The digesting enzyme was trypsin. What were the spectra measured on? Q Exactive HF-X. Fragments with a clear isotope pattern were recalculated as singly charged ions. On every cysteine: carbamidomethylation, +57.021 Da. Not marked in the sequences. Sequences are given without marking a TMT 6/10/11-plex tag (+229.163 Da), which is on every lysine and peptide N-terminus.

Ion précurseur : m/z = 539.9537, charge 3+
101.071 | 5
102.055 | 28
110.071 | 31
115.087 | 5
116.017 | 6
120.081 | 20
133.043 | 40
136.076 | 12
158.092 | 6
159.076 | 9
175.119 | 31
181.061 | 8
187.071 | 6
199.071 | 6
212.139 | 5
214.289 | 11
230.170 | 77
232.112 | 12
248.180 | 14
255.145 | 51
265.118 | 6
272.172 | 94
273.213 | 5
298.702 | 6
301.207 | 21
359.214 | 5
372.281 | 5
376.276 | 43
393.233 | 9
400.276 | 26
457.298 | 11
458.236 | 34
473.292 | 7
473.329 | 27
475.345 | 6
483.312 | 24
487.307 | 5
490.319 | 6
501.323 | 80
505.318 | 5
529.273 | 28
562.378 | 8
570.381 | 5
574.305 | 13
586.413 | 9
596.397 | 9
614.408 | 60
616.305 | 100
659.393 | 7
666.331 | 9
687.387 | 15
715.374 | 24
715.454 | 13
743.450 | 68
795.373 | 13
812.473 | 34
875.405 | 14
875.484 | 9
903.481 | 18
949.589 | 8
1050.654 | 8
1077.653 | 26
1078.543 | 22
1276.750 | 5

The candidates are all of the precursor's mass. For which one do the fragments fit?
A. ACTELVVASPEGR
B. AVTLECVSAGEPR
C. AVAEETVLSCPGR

B
The matched b and y ions number 6 for A, 13 for B and 3 for C.

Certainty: high, 99%
Ions assigned: 102.055 immonium E, 133.043 immonium C(cam), 158.092 y1-NH3, 159.076 internal SA, 175.119 y1, 187.071 internal GE, 230.170 cleaved tag, 255.145 y2-NH3, 272.172 y2, 273.213 a1, 301.207 b1, 372.281 a2, 400.276 b2, 458.236 y4, 473.329 a3, 483.312 b3-H2O, 501.323 b3, 529.273 y5, 586.413 a4, 596.397 b4-H2O, 614.408 b4, 616.305 y6, 715.374 y7, 715.454 a5, 743.450 b5, 875.405 y8, 875.484 a6, 903.481 b6